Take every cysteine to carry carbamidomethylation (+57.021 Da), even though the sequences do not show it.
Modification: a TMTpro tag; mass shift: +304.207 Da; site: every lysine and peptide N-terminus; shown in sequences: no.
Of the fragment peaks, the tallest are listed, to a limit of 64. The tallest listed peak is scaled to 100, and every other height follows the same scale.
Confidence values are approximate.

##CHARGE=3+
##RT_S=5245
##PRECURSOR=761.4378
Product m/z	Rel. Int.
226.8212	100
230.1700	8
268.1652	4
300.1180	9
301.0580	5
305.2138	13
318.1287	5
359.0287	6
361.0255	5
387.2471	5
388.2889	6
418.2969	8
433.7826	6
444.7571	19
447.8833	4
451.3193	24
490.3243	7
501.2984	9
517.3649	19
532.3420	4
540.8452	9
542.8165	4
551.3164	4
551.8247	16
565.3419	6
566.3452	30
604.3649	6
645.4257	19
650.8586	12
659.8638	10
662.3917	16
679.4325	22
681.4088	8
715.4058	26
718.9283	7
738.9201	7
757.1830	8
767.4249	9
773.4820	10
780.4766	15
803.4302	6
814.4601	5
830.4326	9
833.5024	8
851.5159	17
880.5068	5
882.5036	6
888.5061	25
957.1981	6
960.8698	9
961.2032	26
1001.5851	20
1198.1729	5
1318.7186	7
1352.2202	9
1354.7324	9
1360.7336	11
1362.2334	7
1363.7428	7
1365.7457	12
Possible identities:
- LVQQDLTDTLATLDK [99%]
Mods: only the fixed ones; Theoretical neutral mass: 2281.3026 Da; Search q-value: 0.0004; Order not fixed by the main ion series: T7-T9
Assigned peaks:
* 300.1180 = int TDT-H2O
* 305.2138 = intact tag
* 318.1287 = int TDT
* 418.2969 = b1
* 451.3193 = y1
* 517.3649 = b2
* 566.3452 = y2
* 645.4257 = b3
* 679.4325 = y3
* 773.4820 = b4
* 780.4766 = y4
* 833.5024 = y5-H2O
* 851.5159 = y5
* 888.5061 = b5
* 1001.5851 = b6
* 1318.7186 = b9

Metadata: Protease for the digest: trypsin. Spectrometer: Orbitrap Fusion Lumos.